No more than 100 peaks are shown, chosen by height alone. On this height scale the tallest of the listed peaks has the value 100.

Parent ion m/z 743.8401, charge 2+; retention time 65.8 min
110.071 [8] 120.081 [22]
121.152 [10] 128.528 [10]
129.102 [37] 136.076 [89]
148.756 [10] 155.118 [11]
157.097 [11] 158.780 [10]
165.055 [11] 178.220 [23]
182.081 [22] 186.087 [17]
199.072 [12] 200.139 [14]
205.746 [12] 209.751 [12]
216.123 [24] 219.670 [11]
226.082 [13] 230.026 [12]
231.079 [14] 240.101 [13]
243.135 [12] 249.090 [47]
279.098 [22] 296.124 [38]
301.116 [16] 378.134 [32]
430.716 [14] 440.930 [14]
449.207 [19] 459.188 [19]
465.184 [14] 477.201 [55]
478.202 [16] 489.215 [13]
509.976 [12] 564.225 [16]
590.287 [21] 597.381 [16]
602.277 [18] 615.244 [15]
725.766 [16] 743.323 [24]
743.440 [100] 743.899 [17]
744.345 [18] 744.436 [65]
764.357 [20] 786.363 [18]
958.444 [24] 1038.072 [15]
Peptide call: M(+15.99)TEVISSLENANY, probability 0.99
Chemical formula: C62H99N15O25S
Monoisotopic mass: 1485.6657 Da
Precursor error: -0.1 ppm
Matched intensity: 38%
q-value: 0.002
Protein's organism: Homo sapiens
Precursor neutral mass: 1485.666 Da
Order not shown by the fragments: M1-T2, L8-A11
Identified fragments:
mz,ion
136.076,Y immonium
182.081,y1+
186.087,NA internal
231.079,b2-H2O+
243.135,LE internal
249.090,b2+
279.098,y2-NH3+
296.124,y2+
378.134,b3+
449.207,a4+
459.188,b4-H2O+
477.201,b4+
478.202,b4+ iso1
590.287,b5+
764.357,b7+

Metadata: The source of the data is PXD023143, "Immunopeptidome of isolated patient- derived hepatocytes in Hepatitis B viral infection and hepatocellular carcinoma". Organism of origin: Homo sapiens. Experimental condition: extract: HLA-I bound peptides (immunoprecipitation). Which protease was used? None; the peptides were measured undigested. Fragmentation: HCD; instrument: Orbitrap Fusion Lumos.